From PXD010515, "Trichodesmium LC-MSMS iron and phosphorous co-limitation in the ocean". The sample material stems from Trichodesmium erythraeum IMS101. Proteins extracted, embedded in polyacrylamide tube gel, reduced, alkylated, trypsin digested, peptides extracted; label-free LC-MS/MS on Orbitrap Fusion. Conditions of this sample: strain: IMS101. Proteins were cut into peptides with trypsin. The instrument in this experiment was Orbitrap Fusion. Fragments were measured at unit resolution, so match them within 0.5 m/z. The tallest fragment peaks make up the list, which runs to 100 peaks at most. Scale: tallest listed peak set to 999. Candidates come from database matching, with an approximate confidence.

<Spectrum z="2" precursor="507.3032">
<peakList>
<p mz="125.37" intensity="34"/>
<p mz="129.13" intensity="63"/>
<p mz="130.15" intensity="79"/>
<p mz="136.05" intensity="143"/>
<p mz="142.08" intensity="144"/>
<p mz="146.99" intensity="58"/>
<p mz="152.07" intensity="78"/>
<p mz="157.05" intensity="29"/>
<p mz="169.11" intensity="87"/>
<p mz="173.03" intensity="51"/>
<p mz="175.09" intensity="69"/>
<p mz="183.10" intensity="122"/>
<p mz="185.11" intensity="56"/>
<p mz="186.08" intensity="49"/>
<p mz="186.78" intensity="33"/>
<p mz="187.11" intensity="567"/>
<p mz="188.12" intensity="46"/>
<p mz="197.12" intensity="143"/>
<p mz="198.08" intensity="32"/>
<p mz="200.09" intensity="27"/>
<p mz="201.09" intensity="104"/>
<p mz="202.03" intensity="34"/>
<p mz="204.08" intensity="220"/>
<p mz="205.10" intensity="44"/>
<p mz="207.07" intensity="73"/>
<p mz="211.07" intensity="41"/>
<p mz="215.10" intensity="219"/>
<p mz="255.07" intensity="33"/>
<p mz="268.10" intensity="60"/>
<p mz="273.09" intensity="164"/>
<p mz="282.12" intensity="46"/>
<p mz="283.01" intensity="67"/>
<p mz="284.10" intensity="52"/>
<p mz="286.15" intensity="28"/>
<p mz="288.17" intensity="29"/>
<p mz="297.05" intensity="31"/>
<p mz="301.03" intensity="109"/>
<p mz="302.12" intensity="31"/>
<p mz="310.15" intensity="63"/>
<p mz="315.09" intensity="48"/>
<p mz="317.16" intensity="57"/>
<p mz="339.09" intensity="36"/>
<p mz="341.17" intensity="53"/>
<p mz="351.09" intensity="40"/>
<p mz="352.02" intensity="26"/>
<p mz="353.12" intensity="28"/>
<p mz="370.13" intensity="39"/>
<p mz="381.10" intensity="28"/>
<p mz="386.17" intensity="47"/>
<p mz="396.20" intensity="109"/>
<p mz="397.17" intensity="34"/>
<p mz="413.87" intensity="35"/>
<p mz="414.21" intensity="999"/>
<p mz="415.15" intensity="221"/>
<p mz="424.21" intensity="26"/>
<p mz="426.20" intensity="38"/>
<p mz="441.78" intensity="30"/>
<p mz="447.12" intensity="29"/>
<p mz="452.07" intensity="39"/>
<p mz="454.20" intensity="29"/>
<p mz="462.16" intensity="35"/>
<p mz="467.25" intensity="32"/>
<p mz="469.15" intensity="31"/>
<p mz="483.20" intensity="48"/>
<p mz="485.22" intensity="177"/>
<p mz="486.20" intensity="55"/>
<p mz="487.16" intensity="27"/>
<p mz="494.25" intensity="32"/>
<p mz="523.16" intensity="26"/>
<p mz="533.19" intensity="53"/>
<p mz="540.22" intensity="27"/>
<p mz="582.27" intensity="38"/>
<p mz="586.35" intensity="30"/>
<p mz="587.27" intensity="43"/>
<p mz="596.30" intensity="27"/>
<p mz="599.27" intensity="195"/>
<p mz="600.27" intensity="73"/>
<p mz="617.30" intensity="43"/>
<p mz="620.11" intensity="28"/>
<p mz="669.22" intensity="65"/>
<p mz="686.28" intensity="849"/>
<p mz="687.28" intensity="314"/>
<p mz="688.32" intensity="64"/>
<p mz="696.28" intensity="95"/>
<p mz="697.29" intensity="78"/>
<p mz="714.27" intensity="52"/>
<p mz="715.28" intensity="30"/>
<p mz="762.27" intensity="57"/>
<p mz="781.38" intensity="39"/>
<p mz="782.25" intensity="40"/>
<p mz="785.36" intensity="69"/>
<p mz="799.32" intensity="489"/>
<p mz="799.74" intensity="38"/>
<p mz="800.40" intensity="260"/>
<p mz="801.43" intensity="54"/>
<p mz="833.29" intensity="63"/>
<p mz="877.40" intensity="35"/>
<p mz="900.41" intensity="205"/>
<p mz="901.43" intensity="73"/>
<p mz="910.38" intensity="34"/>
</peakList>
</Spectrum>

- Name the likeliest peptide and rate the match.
  1. LTISNAPLGK (near certain)

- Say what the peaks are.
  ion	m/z
y1	146.99
a2	187.11
b2-H2O	197.12
y2	204.08
b2	215.10
b3-H2O	310.15
y3	317.16
y4-H2O	396.20
y4	414.21
b4	415.15
y5	485.22
y5 13C	486.20
y6	599.27
y7	686.28
y7 13C	687.28
y8-H2O	781.38
y8	799.32
y9	900.41
y9 13C	901.43

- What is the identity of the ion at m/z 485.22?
  That peak, m/z 485.22, is y5: the last 5 residues (APLGK), charge 1+.

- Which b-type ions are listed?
  b2 and b4.